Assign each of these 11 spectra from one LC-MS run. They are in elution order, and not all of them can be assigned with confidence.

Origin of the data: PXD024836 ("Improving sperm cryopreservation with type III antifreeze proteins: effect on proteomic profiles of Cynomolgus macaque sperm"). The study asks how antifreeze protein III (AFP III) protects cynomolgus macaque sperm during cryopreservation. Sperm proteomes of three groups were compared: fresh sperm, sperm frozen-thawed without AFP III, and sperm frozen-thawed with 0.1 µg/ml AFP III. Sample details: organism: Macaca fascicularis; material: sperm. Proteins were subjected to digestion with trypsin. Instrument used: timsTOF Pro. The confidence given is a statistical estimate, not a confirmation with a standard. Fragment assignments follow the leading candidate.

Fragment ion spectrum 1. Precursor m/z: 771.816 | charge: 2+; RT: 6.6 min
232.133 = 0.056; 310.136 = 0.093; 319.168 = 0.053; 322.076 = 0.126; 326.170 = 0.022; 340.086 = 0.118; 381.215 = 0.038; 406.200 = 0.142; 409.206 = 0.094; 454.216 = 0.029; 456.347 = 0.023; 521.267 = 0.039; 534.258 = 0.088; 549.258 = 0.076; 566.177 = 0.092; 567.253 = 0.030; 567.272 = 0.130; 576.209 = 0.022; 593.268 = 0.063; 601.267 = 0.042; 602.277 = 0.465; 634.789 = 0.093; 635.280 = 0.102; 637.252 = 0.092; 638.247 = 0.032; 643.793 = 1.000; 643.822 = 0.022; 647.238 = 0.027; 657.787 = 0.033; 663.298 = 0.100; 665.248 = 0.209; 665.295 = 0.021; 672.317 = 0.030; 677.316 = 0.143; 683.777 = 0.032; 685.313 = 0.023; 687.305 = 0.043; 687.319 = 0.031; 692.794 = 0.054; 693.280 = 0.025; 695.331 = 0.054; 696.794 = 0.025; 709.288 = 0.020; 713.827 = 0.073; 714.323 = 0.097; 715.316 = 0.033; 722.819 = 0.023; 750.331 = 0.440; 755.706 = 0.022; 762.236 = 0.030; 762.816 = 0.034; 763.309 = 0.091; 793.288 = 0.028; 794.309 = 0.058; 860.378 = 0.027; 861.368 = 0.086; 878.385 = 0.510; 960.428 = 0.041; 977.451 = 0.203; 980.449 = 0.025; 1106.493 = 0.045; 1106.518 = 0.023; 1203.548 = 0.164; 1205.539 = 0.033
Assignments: [(643.793, "y12-H3PO4++"), (878.385, "y8"), (602.277, "y11++"), (750.331, "y7"), (665.248, "b6"), (977.451, "y9"), (1203.548, "y11"), (406.200, "y4"), (567.272, "b6-H3PO4"), (322.076, "b3-H2O"), (340.086, "b3"), (663.298, "y6"), (566.177, "b5"), (637.252, "a6"), (763.309, "parent-NH3++"), (534.258, "y5"), (861.368, "y8-NH3"), (593.268, "y11-H2O++"), (695.331, "b7-H3PO4"), (319.168, "y3"), (1106.493, "y10"), (960.428, "y9-NH3"), (762.816, "parent-H2O++"), (683.777, "y12-H2O++"), (687.319, "y13-H3PO4++"), (860.378, "y8-H2O"), (647.238, "b6-H2O"), (326.170, "internal-PEV")]
Best candidate: AST[Phospho]PEVQSEQSSGR
Conf.: high
Modified residues: phosphorylation on T3
Formula: C57H96N19O29P
Theoretical neutral mass: 1541.6359 Da
Precursor neutral mass: 1541.617 Da

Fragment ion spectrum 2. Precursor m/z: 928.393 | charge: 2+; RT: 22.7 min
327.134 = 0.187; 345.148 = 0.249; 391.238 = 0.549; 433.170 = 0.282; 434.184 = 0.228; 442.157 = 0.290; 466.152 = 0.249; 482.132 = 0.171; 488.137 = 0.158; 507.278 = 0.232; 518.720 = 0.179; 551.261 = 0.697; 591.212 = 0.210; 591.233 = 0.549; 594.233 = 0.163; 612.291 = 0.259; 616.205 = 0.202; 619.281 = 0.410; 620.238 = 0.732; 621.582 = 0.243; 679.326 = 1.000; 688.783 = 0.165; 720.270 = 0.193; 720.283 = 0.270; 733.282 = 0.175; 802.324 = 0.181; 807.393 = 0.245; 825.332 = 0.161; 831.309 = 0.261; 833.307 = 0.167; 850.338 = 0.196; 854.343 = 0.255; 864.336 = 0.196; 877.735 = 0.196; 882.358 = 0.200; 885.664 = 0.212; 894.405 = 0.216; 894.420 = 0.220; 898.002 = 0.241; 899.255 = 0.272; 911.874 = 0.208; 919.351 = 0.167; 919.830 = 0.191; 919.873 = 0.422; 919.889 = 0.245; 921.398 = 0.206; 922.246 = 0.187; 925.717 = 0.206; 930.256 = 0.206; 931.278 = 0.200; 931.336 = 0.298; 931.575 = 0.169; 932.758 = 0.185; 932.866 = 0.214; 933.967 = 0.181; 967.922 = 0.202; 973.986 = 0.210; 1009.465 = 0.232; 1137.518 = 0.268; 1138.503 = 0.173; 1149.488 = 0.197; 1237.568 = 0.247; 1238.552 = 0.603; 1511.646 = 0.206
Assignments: [(679.326, "y5"), (551.261, "y4"), (1238.552, "y10"), (391.238, "y3"), (1137.518, "y9"), (807.393, "y6"), (919.889, "parent-NH3++"), (894.420, "y7"), (1511.646, "y12"), (327.134, "b4-H2O")]
Best candidate: GEGTC[Carbamidomethyl]ITQN[Deamidated]SQQC[Carbamidomethyl]MLK
Conf.: low
Lower-ranked matches: GEGTC[Carbamidomethyl]ITQ[Deamidated]NSQQC[Carbamidomethyl]MLK (low)
Precursor neutral mass: 1854.771 Da

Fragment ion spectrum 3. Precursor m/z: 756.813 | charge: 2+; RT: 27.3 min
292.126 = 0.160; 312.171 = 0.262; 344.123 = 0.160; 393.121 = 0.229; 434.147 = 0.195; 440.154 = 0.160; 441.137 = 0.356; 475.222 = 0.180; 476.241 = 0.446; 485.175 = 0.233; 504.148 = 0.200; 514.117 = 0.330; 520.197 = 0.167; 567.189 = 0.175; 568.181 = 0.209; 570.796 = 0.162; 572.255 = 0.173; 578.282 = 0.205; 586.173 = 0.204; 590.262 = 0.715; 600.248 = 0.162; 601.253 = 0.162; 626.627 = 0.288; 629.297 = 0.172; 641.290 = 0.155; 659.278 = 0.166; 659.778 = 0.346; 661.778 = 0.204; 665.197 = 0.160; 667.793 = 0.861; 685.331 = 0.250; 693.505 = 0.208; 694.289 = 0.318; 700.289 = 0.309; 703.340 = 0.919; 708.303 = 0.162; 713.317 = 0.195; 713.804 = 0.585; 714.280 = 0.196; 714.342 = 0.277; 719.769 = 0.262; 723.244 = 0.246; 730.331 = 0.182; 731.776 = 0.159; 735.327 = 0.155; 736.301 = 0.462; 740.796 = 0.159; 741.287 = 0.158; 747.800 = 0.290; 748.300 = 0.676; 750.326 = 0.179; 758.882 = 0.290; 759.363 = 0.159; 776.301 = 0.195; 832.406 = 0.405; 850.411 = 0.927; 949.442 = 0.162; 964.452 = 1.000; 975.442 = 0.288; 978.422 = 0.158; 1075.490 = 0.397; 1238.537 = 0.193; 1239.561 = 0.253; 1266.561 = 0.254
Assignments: [(964.452, "y7"), (850.411, "y6"), (703.340, "y5"), (590.262, "y4"), (748.300, "parent-NH3++"), (832.406, "y6-H2O"), (1075.490, "y8"), (747.800, "parent-H2O++"), (312.171, "y2"), (685.331, "y5-H2O"), (1238.537, "y9"), (572.255, "y4-H2O")]
Best candidate: NC[Carbamidomethyl]YQ[Ammonia-loss]NFLDYHR
Conf.: low
Lower-ranked matches: N[Ammonia-loss]C[Carbamidomethyl]YQNFLDYHR (very low)
Precursor neutral mass: 1511.611 Da

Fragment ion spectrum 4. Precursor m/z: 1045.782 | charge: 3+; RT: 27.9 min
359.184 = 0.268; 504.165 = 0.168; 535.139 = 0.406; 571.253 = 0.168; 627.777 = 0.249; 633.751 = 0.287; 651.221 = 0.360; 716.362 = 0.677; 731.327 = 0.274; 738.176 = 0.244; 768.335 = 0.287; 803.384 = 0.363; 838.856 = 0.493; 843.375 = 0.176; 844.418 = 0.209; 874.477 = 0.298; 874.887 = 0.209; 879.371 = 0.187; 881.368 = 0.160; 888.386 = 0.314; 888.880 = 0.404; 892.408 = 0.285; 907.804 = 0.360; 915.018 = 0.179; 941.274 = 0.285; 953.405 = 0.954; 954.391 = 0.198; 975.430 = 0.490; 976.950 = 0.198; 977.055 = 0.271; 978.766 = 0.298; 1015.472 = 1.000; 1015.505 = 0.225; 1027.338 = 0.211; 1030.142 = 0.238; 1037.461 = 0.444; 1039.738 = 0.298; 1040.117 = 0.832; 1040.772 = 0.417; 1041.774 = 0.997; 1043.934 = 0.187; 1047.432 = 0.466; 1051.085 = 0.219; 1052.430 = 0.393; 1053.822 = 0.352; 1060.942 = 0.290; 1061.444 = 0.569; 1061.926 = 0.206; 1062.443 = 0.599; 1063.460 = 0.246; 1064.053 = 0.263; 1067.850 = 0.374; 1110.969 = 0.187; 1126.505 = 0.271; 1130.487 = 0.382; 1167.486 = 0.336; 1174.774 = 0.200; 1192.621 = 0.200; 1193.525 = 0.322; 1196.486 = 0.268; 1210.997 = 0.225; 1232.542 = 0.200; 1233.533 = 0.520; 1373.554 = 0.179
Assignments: [(1015.472, "y9"), (1040.117, "parent-NH3+++"), (716.362, "y6"), (1061.444, "b18++ 13C"), (838.856, "b14++"), (888.880, "b15++ 13C"), (1052.430, "b18-NH3++"), (803.384, "y7"), (888.386, "b15++"), (1060.942, "b18++"), (892.408, "y16++"), (1126.505, "y10-H2O"), (879.371, "b7")]
Best candidate: C[Carbamidomethyl]C[Carbamidomethyl]SLETKPEC[Carbamidomethyl]SPLNVESEPN[Deamidated]SPQTQDK
Conf.: high
Modified residues: carbamidomethylation on C1, carbamidomethylation on C2, carbamidomethylation on C10 and deamidation on N20
Formula: C126H203N35O52S3
Theoretical neutral mass: 3134.3478 Da
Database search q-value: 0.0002
Precursor neutral mass: 3134.324 Da

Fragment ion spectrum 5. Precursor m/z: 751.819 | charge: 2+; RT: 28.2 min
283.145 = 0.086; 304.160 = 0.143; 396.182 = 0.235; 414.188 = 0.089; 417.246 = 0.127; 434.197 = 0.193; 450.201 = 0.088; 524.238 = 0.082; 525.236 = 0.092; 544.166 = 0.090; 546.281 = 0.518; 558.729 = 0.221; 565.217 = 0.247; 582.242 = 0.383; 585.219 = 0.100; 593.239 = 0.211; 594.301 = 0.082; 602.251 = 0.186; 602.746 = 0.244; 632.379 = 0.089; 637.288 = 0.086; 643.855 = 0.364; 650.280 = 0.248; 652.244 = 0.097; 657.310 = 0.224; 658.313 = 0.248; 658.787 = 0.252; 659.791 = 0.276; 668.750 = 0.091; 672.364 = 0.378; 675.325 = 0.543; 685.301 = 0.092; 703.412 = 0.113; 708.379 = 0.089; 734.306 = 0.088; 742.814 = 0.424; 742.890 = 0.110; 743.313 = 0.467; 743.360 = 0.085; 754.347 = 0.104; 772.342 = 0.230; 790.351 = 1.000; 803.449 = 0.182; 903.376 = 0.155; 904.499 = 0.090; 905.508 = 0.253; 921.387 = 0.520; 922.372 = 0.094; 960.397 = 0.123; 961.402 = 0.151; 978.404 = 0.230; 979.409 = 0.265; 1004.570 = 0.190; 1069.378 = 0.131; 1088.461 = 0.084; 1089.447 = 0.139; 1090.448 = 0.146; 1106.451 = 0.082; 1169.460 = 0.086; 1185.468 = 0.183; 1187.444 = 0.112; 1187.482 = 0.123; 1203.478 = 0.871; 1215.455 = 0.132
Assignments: [(790.351, "y6"), (1203.478, "y10"), (675.325, "y5"), (921.387, "y7"), (546.281, "y4"), (743.313, "parent-NH3++"), (742.814, "parent-H2O++"), (582.242, "b6"), (979.409, "y8 13C"), (658.787, "y11++"), (658.313, "y5-NH3"), (650.280, "y11-NH3++"), (565.217, "b6-NH3"), (396.182, "internal-IN[Ammonia-loss]QG"), (772.342, "y6-H2O"), (978.404, "y8"), (657.310, "y5-H2O"), (593.239, "y10-H2O++"), (602.251, "y10++"), (1185.468, "y10-H2O"), (903.376, "y7-H2O"), (961.402, "y8-NH3"), (1090.448, "y9-NH3 13C"), (304.160, "y2"), (1089.447, "y9-NH3"), (1069.378, "b10-NH3"), (417.246, "y3"), (960.397, "y8-H2O"), (525.236, "b5"), (685.301, "y12-H2O++"), (1088.461, "y9-H2O"), (1106.451, "y9")]
Best candidate: DAIN[Ammonia-loss]QGMDEELER
Conf.: moderate
Lower-ranked matches: DAINQ[Ammonia-loss]GMDEELER (very low)
Precursor neutral mass: 1501.623 Da

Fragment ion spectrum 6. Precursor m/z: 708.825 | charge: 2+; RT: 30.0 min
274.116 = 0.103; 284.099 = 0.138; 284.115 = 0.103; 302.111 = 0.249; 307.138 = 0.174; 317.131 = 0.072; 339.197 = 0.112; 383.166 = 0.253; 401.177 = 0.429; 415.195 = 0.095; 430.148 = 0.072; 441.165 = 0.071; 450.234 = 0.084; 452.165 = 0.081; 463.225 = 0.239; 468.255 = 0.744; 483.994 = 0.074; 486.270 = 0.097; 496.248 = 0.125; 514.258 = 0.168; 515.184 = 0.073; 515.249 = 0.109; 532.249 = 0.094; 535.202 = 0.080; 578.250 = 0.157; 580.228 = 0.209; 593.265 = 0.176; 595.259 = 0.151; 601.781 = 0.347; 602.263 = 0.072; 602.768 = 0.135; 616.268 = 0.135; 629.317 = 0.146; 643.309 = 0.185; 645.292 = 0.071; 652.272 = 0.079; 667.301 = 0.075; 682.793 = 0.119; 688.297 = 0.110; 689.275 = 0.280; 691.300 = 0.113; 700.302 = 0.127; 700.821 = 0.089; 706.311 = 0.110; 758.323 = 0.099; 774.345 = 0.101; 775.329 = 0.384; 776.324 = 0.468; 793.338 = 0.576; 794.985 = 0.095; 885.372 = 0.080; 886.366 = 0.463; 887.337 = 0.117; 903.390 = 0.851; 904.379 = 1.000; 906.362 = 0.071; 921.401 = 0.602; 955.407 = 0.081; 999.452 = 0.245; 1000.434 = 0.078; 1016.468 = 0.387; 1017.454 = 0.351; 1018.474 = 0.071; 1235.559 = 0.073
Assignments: [(903.390, "y8"), (886.366, "y8-NH3"), (401.177, "b3"), (1016.468, "y9"), (775.329, "y7"), (601.781, "y10++"), (383.166, "b3-H2O"), (999.452, "y9-NH3"), (463.225, "y4"), (593.265, "y10-NH3++"), (307.138, "y2"), (514.258, "b4"), (700.302, "parent-NH3++"), (496.248, "b4-H2O"), (688.297, "y6"), (415.195, "internal-DWL"), (885.372, "y8-H2O"), (441.165, "internal-QSQN[Ammonia-loss]")]
Best candidate: VDWLQSQN[Ammonia-loss]GVC[Carbamidomethyl]K
Conf.: low
Lower-ranked matches: VDWLQSQ[Ammonia-loss]NGVC[Carbamidomethyl]K (very low)
Precursor neutral mass: 1415.635 Da

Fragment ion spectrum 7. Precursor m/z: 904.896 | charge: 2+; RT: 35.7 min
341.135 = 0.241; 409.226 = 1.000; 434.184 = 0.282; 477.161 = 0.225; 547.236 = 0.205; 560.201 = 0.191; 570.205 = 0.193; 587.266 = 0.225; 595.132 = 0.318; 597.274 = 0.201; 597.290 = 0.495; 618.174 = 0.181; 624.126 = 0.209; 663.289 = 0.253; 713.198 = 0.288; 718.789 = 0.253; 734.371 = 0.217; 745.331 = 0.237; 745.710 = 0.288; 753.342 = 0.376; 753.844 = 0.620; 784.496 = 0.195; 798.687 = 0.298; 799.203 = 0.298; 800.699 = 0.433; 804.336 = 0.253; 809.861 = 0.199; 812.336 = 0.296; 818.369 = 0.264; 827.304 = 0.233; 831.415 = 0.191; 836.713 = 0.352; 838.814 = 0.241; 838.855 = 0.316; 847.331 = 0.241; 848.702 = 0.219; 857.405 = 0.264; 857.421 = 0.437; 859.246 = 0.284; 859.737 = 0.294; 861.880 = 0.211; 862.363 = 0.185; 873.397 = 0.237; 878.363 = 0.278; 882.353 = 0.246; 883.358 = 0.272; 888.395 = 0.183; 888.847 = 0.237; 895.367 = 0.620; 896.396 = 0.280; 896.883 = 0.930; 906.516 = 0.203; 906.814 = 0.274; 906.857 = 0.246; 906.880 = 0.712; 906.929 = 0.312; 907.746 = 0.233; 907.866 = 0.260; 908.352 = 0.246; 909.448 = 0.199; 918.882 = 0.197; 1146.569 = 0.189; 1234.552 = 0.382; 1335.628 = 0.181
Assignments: [(409.226, "y3"), (753.844, "y13++ 13C"), (597.290, "y5"), (1234.552, "y10"), (753.342, "y13++"), (857.405, "y7")]
Best candidate: SSEN[Deamidated]GVDYVIM[Oxidation]GMPHR
Conf.: very low
Precursor neutral mass: 1807.777 Da

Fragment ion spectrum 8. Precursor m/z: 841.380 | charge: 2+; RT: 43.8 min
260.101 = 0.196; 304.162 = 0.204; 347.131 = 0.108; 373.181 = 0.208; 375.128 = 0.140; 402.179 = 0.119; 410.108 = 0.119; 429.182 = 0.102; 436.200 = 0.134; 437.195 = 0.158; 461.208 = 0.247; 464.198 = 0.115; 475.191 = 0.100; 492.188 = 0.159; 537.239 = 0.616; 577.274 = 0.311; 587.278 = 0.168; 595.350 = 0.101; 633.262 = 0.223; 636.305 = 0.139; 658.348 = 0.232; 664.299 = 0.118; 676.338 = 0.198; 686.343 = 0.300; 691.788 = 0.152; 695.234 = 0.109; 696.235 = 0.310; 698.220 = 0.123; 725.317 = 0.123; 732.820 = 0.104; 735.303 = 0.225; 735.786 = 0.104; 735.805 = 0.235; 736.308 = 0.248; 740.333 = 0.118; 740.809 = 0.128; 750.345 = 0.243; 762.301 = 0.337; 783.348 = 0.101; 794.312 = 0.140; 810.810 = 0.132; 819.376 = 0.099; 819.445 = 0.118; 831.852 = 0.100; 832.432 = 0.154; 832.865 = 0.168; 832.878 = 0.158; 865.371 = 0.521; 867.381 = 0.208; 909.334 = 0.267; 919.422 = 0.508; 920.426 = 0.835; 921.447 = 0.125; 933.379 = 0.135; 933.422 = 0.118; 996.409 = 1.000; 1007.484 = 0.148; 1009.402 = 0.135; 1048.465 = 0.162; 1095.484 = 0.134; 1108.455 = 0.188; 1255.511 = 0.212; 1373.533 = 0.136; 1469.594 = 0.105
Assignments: [(996.409, "y8"), (537.239, "y4"), (865.371, "y7"), (686.343, "b6"), (736.308, "y12++ 13C2"), (750.345, "y6"), (735.805, "y12++ 13C"), (658.348, "a6"), (735.303, "y12++"), (1255.511, "y10"), (587.278, "b5"), (832.865, "parent-NH3++"), (375.128, "internal-VDC[Carbamidomethyl]"), (636.305, "y5"), (1095.484, "y9"), (1469.594, "y12"), (475.191, "internal-NVTC[Carbamidomethyl]")]
Best candidate: LVVDC[Carbamidomethyl]VMN[Deamidated]NVTC[Carbamidomethyl]TR
Conf.: high
Modified residues: carbamidomethylation on C5, deamidation on N8 and carbamidomethylation on C12
Formula: C67H116N20O24S3
Theoretical neutral mass: 1680.7633 Da
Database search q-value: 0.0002
Precursor neutral mass: 1680.745 Da

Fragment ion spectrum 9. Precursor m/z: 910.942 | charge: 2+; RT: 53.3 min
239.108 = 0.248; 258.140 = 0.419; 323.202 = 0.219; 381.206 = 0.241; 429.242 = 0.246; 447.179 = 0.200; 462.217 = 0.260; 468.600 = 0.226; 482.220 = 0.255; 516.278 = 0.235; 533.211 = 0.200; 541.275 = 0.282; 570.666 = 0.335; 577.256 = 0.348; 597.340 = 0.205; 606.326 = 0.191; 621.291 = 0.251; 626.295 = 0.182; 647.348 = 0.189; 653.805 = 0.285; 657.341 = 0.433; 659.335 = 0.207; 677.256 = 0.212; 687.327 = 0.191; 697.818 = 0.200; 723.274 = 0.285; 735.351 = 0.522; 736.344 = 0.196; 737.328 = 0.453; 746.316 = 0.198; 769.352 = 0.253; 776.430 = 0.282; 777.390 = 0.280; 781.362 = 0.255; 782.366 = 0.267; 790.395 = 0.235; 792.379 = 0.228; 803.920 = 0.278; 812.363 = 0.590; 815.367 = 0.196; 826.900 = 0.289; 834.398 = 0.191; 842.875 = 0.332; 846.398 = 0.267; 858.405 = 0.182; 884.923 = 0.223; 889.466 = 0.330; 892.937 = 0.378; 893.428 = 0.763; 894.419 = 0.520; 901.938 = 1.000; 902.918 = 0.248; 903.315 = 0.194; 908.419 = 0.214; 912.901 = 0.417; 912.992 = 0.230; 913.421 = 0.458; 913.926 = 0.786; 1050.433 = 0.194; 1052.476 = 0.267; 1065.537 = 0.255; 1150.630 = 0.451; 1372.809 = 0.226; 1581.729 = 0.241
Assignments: -
Best candidate: unknown
Precursor neutral mass: 1819.869 Da

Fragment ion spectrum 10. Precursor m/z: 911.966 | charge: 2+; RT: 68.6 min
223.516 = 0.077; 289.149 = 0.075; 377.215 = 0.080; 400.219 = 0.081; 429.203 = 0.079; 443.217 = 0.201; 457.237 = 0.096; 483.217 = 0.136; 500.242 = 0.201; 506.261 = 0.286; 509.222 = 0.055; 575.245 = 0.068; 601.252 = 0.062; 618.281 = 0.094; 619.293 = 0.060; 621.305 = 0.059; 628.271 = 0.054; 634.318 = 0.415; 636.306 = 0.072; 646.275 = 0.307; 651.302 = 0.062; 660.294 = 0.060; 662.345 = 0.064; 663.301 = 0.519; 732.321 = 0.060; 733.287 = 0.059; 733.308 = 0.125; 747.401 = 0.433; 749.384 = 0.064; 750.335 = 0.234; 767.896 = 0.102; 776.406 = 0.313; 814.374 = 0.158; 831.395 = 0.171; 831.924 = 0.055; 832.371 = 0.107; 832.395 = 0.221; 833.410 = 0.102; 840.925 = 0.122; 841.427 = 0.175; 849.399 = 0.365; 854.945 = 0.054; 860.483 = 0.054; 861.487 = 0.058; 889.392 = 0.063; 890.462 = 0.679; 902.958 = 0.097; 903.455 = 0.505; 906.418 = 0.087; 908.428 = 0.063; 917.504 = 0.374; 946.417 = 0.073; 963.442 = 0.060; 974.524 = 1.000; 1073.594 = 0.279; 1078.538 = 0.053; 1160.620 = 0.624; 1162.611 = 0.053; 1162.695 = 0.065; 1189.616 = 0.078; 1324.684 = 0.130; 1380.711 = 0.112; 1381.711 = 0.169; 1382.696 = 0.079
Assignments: [(974.524, "y9"), (1160.620, "y11"), (663.301, "b6"), (903.455, "parent-NH3++"), (747.401, "y6"), (634.318, "y5"), (917.504, "y8"), (849.399, "b8"), (776.406, "y14++"), (646.275, "b6-NH3"), (506.261, "y4"), (1073.594, "y10"), (750.335, "b7"), (500.242, "b5"), (443.217, "b4"), (841.427, "y15++ 13C"), (831.395, "b8-H2O"), (1381.711, "y13 13C"), (483.217, "b5-NH3"), (733.308, "b7-NH3"), (840.925, "y15++"), (1380.711, "y13"), (832.371, "b8-NH3"), (767.896, "y14-NH3++"), (902.958, "parent-H2O++"), (906.418, "b9"), (377.215, "y3"), (429.203, "internal-AEK[Carbamyl]G"), (1189.616, "b12"), (946.417, "b10-NH3"), (662.345, "y12++"), (889.392, "b9-NH3"), (732.321, "b7-H2O"), (963.442, "b10"), (861.487, "y7 13C"), (831.924, "y15-H2O++"), (860.483, "y7")]
Best candidate: AAEK[Carbamyl]GYSVGGLLQEVMK
Conf.: high
Lower-ranked matches: [Carbamyl]-AAEKGYSVGGLLQEVMK (very low)
Modified residues: carbamylation on K4
Formula: C79H131N21O26S
Theoretical neutral mass: 1821.9295 Da
Precursor neutral mass: 1821.917 Da

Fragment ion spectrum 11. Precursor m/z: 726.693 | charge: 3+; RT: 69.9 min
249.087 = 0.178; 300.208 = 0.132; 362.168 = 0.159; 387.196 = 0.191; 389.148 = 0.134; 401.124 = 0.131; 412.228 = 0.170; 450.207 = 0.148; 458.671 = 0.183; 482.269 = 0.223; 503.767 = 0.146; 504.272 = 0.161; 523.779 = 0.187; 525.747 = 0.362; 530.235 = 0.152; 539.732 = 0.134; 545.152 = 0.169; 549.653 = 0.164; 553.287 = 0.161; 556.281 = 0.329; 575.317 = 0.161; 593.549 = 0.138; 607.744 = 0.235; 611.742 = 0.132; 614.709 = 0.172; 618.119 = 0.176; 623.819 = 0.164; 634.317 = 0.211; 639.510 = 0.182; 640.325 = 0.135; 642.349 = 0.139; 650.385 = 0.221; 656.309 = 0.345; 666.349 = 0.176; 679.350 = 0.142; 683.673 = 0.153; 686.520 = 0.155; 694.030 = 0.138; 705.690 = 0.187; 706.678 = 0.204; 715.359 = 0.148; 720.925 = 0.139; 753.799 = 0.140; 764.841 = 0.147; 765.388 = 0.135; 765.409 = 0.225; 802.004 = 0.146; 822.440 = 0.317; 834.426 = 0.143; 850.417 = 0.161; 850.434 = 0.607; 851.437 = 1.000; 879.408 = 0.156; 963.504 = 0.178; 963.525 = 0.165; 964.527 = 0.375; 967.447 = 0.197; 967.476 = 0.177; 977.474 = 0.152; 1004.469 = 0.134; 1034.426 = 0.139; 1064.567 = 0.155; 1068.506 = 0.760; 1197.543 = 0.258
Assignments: [(1068.506, "y10"), (850.434, "b8"), (525.747, "y10-H2O++"), (656.309, "y12-NH3++"), (822.440, "a8"), (1197.543, "y11-H2O"), (765.409, "y7"), (482.269, "b9++"), (650.385, "y6"), (967.476, "y9"), (963.525, "b9"), (362.168, "internal-DFV"), (879.408, "b16-NH3++"), (764.841, "b14++"), (834.426, "y8-H2O")]
Best candidate: N[Deamidated]LHNITGVLM[Oxidation]TDSDFVSAVK
Conf.: very low
Lower-ranked matches: NLHN[Deamidated]ITGVLM[Oxidation]TDSDFVSAVK (very low)
Precursor neutral mass: 2177.057 Da